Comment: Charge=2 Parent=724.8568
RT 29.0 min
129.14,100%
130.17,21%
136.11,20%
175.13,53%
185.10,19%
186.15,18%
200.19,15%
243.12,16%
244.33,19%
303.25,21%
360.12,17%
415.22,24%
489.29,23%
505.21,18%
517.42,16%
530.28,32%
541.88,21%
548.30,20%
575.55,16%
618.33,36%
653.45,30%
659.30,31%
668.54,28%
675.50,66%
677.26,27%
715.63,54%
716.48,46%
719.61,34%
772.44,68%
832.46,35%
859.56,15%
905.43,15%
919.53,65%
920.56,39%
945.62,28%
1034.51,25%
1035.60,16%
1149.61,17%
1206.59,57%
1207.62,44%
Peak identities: {"y1": 175.13, "b3": 243.12, "y2": 303.25, "b5": 415.22, "y3": 489.29, "b6": 530.28, "y8 2+": 575.55, "b7-H2O": 659.30, "y4": 675.50, "b7": 677.26, "parent-H2O 2+": 715.63, "y5": 772.44, "y6": 919.53, "y6 13C": 920.56, "y7": 1034.51, "y7 13C": 1035.60, "y8": 1149.61, "y9": 1206.59, "y9 13C": 1207.62}
Interpretation: GGKGDDFPWWKR (confidence 99%)
PTMs: none
Monoisotopic mass: 1447.6997 Da
Share of listed intensity explained: 55%
Backbone bonds with an ion: 9 of 11
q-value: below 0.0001
Source protein: Mitochondrial inner membrane m-AAA protease component AFG3L1 (Afg3l1, Q920A7)
Location: 115-126
Protein's organism: Mus musculus

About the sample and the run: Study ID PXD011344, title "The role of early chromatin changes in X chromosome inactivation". This one is from Mus musculus. Experimental condition: strain: TX1072 female embryonic stem cell line or derived clone; material: embryonic stem cell nuclear extract; extract: anti-FLAG immunoprecipitation, on-bead digest. The peptides come from proteins digested with trypsin. Run on Orbitrap Fusion, fragmented with HCD. Expect fragment mass errors of up to 0.5 m/z.